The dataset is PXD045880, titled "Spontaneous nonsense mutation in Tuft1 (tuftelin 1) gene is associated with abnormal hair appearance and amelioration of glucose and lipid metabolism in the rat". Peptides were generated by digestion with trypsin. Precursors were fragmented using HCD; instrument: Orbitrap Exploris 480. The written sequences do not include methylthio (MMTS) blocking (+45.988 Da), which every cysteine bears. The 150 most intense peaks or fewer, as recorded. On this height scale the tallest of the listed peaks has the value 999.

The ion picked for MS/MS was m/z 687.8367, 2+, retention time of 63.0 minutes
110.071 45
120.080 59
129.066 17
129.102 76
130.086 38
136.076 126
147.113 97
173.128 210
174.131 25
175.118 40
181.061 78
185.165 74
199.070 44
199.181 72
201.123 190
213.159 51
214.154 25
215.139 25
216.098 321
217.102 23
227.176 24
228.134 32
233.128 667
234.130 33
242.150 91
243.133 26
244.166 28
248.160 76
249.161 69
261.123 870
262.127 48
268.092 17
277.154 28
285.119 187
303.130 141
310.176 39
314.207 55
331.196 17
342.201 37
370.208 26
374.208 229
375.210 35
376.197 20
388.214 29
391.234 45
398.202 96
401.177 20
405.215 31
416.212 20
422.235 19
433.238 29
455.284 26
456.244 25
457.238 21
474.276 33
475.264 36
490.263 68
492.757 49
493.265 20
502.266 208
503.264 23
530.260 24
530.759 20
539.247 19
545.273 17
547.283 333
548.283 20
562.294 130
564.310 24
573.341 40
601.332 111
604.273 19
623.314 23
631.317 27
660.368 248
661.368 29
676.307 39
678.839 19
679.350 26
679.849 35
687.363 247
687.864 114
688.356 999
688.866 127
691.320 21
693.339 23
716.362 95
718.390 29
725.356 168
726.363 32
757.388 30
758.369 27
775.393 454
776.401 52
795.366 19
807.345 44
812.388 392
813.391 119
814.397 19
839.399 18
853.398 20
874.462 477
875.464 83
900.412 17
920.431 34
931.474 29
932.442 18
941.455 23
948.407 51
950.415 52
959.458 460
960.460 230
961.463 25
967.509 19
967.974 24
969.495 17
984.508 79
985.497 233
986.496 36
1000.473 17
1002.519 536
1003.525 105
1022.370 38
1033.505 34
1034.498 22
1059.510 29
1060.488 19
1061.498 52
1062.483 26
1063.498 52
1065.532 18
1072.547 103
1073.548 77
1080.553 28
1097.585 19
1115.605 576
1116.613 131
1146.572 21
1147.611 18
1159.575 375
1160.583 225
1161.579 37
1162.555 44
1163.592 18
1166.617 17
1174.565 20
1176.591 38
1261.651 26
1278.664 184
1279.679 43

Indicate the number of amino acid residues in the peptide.
Its length is 12 residues.

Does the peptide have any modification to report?
None.

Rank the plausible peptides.
SQSLFSYSVNSR
Conf.: firm

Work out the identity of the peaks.
120.08,immonium F
136.08,immonium Y
175.12,y1
199.07,b2-NH3
216.10,b2
217.10,b2 M+1
285.12,b3-H2O
303.13,b3
376.20,y3
398.20,b4-H2O
416.21,b4
475.26,y4
545.27,b5-H2O
562.29,y5
725.36,y6
726.36,y6 M+1
795.37,b7-H2O
812.39,y7
813.39,y7 M+1
814.40,y7 M+2
900.41,b8
941.46,y8-H2O
959.46,y8
960.46,y8 M+1
961.46,y8 M+2
1072.55,y9
1073.55,y9 M+1
1159.58,y10
1160.58,y10 M+1
1161.58,y10 M+2

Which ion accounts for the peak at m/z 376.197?
Assignment for m/z 376.197: y3, i.e. the last 3 residues (NSR), charge 1+.

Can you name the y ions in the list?
y1, y3, y4, y5, y6, y7, y8, y9 and y10.

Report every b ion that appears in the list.
b2, b3, b4 and b8.

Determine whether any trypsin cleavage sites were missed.
Zero missed sites.